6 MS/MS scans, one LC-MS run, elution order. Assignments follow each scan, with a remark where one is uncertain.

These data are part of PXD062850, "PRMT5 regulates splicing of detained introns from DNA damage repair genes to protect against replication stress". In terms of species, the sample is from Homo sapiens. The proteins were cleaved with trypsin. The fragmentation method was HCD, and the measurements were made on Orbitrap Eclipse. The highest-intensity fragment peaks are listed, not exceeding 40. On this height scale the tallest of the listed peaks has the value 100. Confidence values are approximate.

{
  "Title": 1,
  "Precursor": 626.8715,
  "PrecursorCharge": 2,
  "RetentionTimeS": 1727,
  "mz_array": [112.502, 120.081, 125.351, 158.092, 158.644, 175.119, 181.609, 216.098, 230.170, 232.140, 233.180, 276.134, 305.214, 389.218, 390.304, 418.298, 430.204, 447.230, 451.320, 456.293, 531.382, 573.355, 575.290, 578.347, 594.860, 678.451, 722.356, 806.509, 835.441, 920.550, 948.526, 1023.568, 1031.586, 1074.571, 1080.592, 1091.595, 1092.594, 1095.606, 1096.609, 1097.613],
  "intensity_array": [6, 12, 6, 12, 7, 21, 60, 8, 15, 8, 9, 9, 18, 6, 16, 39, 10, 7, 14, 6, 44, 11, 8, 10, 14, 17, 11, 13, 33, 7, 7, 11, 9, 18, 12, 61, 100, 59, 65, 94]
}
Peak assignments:
Imm-F	120.081
y(1)-NH3	158.092
y(1)	175.119
y(2)	232.140
cleaved tag	305.214
int. LFQ	389.218
a(1)	390.304
b(1)	418.298
y(4)-NH3	430.204
y(4)	447.230
b(2)	531.382
y(5)	575.290
b(3)	678.451
y(6)	722.356
b(4)	806.509
y(7)	835.441
b(5)	920.550
Leading candidate: (tmtpro)-ILFQNTGR (99%)
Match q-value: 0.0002; From protein: Centrosomal protein of 170 kDa protein B (CEP170B, Q9Y4F5); Residues: 1460-1467; Measured neutral mass: 1251.728 Da

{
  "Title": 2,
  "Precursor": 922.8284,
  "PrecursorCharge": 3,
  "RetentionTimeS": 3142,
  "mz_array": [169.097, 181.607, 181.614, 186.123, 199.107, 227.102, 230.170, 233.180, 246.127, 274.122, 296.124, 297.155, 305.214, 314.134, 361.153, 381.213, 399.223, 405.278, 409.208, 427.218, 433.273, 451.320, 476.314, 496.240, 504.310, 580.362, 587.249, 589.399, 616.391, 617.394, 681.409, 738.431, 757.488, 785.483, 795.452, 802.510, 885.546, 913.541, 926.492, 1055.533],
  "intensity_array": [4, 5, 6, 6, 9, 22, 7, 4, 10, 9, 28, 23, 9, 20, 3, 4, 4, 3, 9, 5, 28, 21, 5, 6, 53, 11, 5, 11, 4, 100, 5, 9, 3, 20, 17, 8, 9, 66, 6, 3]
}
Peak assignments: none made
Leading candidate: no confident match
Measured neutral mass: 2765.463 Da

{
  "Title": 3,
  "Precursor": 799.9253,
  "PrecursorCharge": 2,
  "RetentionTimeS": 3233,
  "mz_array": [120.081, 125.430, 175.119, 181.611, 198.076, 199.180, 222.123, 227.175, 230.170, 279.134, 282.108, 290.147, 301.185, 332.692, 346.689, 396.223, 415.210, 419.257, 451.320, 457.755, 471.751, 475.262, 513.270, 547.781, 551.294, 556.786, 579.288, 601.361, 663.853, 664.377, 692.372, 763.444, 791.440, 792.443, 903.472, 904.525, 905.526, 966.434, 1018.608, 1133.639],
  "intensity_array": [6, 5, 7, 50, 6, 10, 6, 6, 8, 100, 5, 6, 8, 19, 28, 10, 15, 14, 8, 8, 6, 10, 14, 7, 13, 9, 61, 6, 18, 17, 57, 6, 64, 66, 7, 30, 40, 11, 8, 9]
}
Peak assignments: none made
Leading candidate: no reliable match
Measured neutral mass: 1597.836 Da

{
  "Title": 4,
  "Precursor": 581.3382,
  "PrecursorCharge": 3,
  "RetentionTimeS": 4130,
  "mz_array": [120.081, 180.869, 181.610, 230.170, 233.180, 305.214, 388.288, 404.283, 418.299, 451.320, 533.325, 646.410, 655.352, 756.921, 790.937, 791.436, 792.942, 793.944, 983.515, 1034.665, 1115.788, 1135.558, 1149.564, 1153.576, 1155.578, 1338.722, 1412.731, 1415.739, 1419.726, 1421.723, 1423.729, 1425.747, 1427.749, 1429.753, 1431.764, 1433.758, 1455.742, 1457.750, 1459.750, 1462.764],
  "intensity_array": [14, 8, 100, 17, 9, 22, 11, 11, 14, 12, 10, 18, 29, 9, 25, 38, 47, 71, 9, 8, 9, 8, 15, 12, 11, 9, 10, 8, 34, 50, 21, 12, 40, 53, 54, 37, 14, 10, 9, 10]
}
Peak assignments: none made
Leading candidate: unknown
Measured neutral mass: 1740.993 Da

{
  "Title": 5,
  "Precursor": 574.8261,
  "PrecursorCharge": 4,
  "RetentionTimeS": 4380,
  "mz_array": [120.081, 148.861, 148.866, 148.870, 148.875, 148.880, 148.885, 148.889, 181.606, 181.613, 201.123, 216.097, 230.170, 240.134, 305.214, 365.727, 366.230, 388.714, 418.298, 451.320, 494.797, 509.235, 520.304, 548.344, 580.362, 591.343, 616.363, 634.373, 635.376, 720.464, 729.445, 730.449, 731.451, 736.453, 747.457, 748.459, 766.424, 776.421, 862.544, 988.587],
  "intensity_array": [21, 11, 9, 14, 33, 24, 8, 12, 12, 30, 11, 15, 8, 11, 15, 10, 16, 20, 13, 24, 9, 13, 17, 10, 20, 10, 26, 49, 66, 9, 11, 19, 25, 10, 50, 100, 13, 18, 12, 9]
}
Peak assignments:
cleaved tag	305.214
y(1)	451.320
b(3)	520.304
y(2)	580.362
b(4)	591.343
y(4)	736.453
b(6)	776.421
Leading candidate: (tmtpro)-SGAAQGLAEVMAGLGVEK(tmtpro) (90%)
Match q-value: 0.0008; From protein: Stalled ribosome sensor GCN1 (GCN1, Q92616); Residues: 1714-1731; Measured neutral mass: 2295.275 Da

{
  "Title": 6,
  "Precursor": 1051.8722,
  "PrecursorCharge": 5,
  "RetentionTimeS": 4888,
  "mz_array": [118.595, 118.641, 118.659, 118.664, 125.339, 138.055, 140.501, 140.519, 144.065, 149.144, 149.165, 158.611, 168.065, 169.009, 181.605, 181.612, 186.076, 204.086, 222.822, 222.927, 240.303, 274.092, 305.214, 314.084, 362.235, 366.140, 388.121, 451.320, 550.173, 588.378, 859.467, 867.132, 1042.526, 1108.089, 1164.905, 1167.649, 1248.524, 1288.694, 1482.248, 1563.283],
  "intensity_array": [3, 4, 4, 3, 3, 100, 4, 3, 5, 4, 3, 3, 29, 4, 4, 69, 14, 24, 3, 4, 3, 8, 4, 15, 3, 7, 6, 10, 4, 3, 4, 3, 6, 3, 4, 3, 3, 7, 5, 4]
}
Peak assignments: none made
Leading candidate: unassigned
Measured neutral mass: 5254.325 Da